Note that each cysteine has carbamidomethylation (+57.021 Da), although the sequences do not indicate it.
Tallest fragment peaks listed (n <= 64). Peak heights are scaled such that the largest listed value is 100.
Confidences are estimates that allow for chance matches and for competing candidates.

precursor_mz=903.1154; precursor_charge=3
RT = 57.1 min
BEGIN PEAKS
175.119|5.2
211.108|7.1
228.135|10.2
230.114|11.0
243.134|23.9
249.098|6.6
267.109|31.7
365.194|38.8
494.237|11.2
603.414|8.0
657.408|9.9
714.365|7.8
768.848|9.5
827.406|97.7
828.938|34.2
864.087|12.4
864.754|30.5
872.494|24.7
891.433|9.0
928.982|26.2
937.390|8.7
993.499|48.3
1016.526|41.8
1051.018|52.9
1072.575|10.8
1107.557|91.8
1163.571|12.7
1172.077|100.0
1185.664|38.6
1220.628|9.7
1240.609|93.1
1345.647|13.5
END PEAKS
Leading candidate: VQHELDEAEERADIAESQVNK(fo)LR
Reliability: 75%
Neutral mass: 2706.324 Da
Peak identities: 175.119 is y1, 211.108 is b2-NH3, 228.135 is b2, 243.134 is internal EL, 249.098 is internal HE-H2O, 267.109 is internal HE, 365.194 is b3, 494.237 is b4, 657.408 is y5, 827.406 is y21+++, 828.938 is y14++, 872.494 is y7, 928.982 is y16++, 993.499 is y17++, 1051.018 is y18++, 1072.575 is y9, 1107.557 is y19++, 1163.571 is y20-NH3++, 1172.077 is y20++, 1185.664 is y10, 1240.609 is y21++

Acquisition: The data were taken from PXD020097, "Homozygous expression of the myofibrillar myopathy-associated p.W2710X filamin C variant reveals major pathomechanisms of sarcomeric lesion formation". The biological source of the sample is Mus musculus. Sample conditions: material: soleus muscle fiber sarcoplasm, laser-microdissected; extract: tryptic digest. The protein sample was treated with trypsin for digestion. Tandem mass spectra were obtained on Q Exactive.